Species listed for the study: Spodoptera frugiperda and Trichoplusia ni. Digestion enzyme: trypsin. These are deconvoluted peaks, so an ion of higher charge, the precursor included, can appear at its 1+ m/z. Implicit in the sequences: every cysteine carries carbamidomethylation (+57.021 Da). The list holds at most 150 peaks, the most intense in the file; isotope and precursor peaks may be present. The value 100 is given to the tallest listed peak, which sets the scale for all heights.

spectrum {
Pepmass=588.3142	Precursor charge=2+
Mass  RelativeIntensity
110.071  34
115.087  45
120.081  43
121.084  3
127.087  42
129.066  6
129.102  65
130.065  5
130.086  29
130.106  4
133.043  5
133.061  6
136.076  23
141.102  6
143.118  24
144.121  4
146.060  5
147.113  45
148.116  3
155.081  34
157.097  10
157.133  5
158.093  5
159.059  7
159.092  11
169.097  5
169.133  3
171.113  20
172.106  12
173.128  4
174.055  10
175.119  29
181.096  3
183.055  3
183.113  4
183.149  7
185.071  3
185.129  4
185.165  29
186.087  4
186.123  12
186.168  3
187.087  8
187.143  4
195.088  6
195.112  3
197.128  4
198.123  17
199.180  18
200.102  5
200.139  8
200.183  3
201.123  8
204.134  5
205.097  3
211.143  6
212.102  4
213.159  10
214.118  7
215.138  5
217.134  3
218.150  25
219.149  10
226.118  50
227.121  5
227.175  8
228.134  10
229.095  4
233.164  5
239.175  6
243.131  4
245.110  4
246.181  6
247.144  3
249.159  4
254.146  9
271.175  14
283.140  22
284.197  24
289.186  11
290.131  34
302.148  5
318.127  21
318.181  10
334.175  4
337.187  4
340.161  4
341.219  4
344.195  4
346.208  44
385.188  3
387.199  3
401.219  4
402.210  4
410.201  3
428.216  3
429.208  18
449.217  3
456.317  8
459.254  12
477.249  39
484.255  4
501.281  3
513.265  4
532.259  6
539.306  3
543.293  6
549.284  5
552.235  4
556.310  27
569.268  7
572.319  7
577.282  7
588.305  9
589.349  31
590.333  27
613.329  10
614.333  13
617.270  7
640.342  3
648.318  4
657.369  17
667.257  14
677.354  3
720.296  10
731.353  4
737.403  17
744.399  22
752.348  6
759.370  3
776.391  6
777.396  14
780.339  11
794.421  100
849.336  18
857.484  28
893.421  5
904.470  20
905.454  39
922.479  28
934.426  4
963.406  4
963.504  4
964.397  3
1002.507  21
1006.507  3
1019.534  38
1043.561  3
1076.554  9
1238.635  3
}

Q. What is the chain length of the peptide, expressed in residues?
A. It has 12 residues.

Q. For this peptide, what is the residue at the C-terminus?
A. Lysine, K.

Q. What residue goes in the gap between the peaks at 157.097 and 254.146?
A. Gap 97.049: proline (P), residue mass 97.053.

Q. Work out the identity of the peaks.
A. 147.113 -> y1+ +K, 218.150 -> y2+ +A, 289.186 -> y3+ +A, 346.208 -> y4+ +G, 477.249 -> y5+ +M, 590.333 -> y6+ +L, 737.403 -> y7+ +F, 794.421 -> y8+ +G, 922.479 -> y9+ +Q, 1019.534 -> y10+ +P, 1076.554 -> y11+ +G, 157.097 -> b2+ +VG, 254.146 -> b3+ +P, 130.086 -> y1-NH3+, 200.139 -> y2-H2O+, 201.123 -> y2-NH3+, 271.175 -> y3-H2O+, 777.396 -> y8-NH3+, 905.454 -> y9-NH3+, 1002.507 -> y10-NH3+, 569.268 -> b6-NH3+, 129.102 -> a2+, 200.102 -> internal GAA, 283.140 -> internal GPQ, 318.181 -> internal GFL, 340.161 -> internal GPQG, 543.293 -> internal PQGFL, 120.081 -> immonium F, 121.084 -> immonium F M+1, 130.106 -> a2+ M+1, 148.116 -> y1+ M+1

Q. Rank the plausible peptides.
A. VGPQGFLMGAAK [high]

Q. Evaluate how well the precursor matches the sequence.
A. From the calculated m/z, 588.3157, an error of -2.6 ppm follows.

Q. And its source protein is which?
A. Fatty acyl-CoA reductase (LOC118280219, A0A9R0DIY4, Spodoptera frugiperda), residues 252 to 263; it is shared, with other genes numbering 2.

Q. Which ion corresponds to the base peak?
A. For m/z 794.421, the assignment is y8+: the last 8 residues (GFLMGAAK), charge 1+.

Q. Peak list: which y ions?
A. y1, y2, y3, y4, y5, y6, y7, y8, y9, y10 and y11.